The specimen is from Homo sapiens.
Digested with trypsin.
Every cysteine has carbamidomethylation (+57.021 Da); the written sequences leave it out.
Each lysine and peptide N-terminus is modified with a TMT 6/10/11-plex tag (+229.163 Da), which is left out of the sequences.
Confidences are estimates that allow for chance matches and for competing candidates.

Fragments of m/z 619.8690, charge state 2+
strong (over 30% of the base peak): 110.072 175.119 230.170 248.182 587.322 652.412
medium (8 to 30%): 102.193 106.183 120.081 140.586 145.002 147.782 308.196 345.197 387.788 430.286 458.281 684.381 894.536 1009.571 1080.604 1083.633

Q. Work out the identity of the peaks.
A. {"175.119": "y1", "652.412": "y6", "894.536": "y8", "345.197": "b1", "458.281": "b2", "587.322": "b3", "684.381": "b4", "430.286": "a2", "308.196": "int. PPI", "230.170": "tag ion"}

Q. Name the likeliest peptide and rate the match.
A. DLEPPIVAR, 98%